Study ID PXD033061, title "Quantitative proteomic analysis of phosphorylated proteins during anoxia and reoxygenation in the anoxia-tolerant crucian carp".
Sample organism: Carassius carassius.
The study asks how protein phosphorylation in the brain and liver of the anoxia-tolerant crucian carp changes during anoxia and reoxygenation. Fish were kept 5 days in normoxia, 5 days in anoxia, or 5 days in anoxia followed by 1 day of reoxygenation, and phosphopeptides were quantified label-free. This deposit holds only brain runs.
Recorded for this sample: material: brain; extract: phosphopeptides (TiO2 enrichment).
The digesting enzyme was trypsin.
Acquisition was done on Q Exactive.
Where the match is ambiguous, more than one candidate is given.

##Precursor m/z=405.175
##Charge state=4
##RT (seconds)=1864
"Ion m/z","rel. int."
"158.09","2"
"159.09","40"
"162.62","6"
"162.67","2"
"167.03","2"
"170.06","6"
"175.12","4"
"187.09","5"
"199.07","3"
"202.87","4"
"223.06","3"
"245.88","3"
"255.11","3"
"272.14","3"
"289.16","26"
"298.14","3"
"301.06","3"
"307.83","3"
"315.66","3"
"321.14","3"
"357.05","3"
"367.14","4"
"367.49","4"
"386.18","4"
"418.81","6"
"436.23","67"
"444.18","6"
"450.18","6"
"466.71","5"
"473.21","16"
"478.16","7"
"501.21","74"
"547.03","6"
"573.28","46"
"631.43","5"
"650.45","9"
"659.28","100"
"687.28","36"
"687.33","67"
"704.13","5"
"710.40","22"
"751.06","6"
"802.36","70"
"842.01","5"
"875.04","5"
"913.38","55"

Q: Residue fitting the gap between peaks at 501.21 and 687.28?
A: That is a gap of 186.07, so it matches tryptophan (W) (residue mass 186.08).

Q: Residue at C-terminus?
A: That is arginine (R).

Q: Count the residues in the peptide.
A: Its length is 15 residues.

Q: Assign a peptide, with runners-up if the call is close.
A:
1. DRDGGWEDGGHFGGR [almost certain, 99%]

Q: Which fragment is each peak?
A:
  158.09 y1-NH3
  159.09 immonium W
  175.12 y1
  255.11 b2-NH3
  272.14 b2
  289.16 y3
  315.66 y6++
  367.14 DGGH internal
  386.18 RDGG internal
  436.23 y4
  444.18 b4
  473.21 a5
  501.21 b5
  687.28 b6
  687.33 y7
  802.36 y8
  913.38 y9-H2O

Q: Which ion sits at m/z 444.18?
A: The ion observed at m/z 444.18 is b4. It represents the first 4 residues (DRDG), charge 1+.

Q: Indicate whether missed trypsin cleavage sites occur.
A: Yes: after R2 (1 in all).